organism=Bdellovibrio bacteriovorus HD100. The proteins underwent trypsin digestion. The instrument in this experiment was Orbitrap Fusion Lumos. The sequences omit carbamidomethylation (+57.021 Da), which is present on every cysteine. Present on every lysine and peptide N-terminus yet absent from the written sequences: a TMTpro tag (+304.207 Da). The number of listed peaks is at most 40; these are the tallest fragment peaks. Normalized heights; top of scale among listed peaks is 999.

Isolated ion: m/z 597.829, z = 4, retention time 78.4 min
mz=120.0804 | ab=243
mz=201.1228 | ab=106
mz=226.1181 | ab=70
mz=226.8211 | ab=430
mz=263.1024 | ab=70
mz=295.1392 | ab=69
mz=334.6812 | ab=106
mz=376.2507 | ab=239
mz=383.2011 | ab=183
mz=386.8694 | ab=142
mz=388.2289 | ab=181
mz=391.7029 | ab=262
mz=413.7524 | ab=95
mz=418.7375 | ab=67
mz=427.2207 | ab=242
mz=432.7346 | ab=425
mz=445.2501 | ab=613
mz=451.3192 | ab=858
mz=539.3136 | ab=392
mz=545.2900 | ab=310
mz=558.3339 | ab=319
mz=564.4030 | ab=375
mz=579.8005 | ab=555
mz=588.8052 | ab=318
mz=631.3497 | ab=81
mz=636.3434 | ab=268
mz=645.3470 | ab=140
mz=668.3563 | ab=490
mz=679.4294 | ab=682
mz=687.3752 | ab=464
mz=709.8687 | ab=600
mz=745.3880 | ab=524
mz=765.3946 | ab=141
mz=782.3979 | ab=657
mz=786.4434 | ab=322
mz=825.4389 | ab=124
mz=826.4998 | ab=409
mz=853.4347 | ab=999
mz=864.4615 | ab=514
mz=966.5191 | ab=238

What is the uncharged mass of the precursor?
The m/z less the proton mass (1.00728), all multiplied by 4, is 2387.287 Da.

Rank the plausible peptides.
HHGEVPQSLEALVELGGVGR
Assignment confidence: very high, 99%

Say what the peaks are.
mz,ion
201.1228,int. SL
226.1181,int. PQ
383.2011,b4^2
388.2289,y4
432.7346,b5^2
445.2501,y5
545.2900,b7^2
558.3339,y6
579.8005,b8-18^2
588.8052,b8^2
645.3470,b9^2
687.3752,y7
709.8687,b10^2
745.3880,b11^2
765.3946,b4
786.4434,y8
864.4615,b5

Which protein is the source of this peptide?
Endonuclease III (nth, Q6MQ89), residues 112 to 131.

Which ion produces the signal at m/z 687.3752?
The peak at m/z 687.3752 belongs to y7, i.e. the last 7 residues (ELGGVGR), charge 1+.

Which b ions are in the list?
b4, b5, b7, b8, b9, b10 and b11.